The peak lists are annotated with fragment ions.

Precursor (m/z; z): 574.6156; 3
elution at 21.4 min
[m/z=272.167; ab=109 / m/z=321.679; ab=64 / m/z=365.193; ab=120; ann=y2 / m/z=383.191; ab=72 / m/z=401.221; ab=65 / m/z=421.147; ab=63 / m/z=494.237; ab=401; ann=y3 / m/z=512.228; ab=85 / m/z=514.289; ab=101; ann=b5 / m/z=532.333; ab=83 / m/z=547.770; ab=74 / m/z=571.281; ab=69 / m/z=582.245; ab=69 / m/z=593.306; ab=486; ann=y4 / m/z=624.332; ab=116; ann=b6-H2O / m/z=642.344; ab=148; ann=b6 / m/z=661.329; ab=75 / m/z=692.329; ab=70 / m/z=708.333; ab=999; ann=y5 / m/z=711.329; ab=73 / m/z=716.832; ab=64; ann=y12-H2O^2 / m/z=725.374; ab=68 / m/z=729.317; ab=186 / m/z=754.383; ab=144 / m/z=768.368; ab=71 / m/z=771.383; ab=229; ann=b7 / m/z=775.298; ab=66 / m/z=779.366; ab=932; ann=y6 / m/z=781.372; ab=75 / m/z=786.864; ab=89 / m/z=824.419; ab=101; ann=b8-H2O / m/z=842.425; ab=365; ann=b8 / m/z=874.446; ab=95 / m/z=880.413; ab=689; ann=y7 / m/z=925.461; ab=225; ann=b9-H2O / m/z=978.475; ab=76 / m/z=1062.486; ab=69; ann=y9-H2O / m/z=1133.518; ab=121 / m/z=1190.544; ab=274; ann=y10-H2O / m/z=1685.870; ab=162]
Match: LGTLEQEATADVEW(kyn)R
Estimated probability: 85%
Next best: none in contention
Mods: oxidation to kynurenine on W14 | Share of listed intensity explained: 71% | From protein: U3 small nucleolar ribonucleoprotein protein IMP4 (IMP4, Q96G21) | Position in protein: 260-274 | Protein's organism: Homo sapiens | Observed mass: 1720.825 Da | Residues whose order the peaks leave open: L1-E5, W14-R15

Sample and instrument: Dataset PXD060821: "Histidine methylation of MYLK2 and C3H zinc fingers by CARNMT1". The study covers Caenorhabditis elegans and Homo sapiens. Protease for the digest: trypsin. The experiment used timsTOF Pro as its mass spectrometer.